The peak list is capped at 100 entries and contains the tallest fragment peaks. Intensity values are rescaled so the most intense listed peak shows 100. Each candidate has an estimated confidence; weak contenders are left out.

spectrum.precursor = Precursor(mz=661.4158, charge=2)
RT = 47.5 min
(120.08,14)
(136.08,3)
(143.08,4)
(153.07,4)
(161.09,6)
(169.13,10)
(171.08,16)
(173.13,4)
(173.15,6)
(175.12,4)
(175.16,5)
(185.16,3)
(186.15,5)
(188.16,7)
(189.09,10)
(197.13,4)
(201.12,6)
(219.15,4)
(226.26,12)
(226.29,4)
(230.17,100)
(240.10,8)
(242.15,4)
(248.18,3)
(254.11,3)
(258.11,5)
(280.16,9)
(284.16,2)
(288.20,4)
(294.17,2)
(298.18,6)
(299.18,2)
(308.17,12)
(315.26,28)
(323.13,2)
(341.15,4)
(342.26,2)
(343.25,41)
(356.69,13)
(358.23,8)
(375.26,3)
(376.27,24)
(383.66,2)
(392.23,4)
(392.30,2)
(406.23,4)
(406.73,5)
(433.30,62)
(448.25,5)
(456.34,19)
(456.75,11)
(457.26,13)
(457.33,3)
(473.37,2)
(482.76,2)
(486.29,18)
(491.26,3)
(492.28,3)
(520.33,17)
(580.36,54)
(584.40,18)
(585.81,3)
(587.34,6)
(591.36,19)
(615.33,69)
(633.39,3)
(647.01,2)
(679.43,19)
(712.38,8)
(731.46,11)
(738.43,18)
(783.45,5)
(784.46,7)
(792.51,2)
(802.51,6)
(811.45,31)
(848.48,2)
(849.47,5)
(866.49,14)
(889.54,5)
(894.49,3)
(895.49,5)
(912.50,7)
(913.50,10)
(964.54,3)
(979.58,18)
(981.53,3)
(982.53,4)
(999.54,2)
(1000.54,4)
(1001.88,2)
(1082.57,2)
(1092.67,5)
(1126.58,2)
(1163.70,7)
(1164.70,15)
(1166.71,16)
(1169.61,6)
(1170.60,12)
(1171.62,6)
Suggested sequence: [+229.1629]-IIQFASGK[+229.1629]
Estimated confidence: confident, 99%
Chemical formula: C56[13C]8H106N12[15N]2O15
Share of listed intensity explained: 41%
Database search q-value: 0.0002
Protein: Ethanolamine-phosphate cytidylyltransferase (PCYT2, Q99447)
Residues: 200-207
Species: Homo sapiens
Identified fragments: cleaved tag 230.17, y2 433.30, b1 343.25, a1 315.26, y1 376.27, b2 456.34, y4 591.36, y7 979.58, b3 584.40, y5 738.43, y3 520.33, y6 866.49, imm(F) 120.08, b4 731.46, b5 802.51, b6 889.54, y6-NH3 849.47, y6-H2O 848.48

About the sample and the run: The sample comes from Homo sapiens. Sample conditions: strain: SaOS-2; material: osteosarcoma cells; tmt mix: MST4 overexpression and empty vector control, three replicates each. Protein cleavage by trypsin. Fragmentation: HCD; instrument: Orbitrap Fusion.